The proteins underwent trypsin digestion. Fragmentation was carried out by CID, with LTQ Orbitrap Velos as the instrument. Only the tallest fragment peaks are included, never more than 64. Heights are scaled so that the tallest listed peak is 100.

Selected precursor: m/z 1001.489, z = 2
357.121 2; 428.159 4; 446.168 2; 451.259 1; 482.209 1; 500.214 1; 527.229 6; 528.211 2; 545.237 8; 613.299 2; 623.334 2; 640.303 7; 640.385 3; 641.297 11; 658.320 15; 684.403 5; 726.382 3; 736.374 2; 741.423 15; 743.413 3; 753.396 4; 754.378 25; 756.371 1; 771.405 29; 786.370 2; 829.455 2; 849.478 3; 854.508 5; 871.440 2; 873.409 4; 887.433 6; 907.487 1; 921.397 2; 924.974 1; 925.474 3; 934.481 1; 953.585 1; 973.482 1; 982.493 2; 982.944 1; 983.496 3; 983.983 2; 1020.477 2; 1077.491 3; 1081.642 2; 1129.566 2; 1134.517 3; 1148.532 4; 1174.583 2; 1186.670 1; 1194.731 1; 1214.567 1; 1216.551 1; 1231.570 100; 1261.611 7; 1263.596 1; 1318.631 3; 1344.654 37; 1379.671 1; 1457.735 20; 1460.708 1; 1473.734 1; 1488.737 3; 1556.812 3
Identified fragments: y11 (1231.57), y12 (1344.65), b7 (771.41), b7-NH3 (754.38), y13 (1457.74), b6 (658.32), b6-NH3 (641.30), b5 (545.24), b6-H2O (640.30), b5-H2O (527.23), b7-H2O (753.40), y7 (873.41), b4-H2O (428.16), a7 (743.41), b9 (925.47), y9 (1077.49), y14 (1556.81), y10 (1134.52), b5-NH3 (528.21), y8 (1020.48), b10 (982.49), b3-H2O (357.12), b4 (446.17), y6 (786.37), y16++ (871.44), b11 (1129.57), b13 (1379.67), y3 (451.26)
Call: EMNAVILPGGFSYGDYLR
Confidence in the match: secure, 99%
Competing matches: none
Elemental formula: C91H136N22O27S | Backbone bonds with an ion: 12 of 17 | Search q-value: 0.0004 | Observed mass: 2000.963 Da | Stretches of unproven order: E1-M2, N3-A4, G14-D15, Y16-R18